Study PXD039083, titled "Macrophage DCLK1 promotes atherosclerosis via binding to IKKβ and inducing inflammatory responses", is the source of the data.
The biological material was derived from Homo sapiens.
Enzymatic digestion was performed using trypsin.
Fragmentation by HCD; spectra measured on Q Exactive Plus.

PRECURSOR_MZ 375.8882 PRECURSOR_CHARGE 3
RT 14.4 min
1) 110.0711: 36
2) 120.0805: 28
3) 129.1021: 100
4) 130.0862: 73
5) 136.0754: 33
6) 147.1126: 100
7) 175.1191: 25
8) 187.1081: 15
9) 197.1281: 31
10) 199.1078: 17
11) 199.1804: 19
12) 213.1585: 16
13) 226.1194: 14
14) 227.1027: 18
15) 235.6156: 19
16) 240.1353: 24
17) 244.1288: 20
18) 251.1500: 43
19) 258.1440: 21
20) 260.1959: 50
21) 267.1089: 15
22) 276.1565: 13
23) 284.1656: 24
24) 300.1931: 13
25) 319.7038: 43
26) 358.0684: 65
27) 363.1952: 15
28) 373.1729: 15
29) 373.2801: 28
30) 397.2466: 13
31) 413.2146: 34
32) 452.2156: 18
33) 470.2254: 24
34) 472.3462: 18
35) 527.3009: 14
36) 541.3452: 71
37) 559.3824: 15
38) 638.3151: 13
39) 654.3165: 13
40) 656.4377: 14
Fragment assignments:
y1	147.1126
y2	260.1959
y3	373.2801
y4	472.3462
y5	559.3824
y6	656.4377
b2	227.1027
b4	470.2254
b4(2+)	235.6156
b6	654.3165
y1-H2O	129.1021
y1-NH3	130.0862
b4-H2O	452.2156
a2	199.1078
internal-SVL	300.1931
internal-EKD	373.1729
internal-PSVL	397.2466
Candidate: PEKDPSVLIK
Match confidence: firm, 99%
Other possibilities: none
Modifications: none; Calculated mass: 1124.6441 Da; Precursor mass error: -1.2 ppm; Taxon: Homo sapiens; Precursor neutral mass: 1124.643 Da; Termini: one end was not made by the enzyme; Stretches of unproven order: P1-E2, K3-D4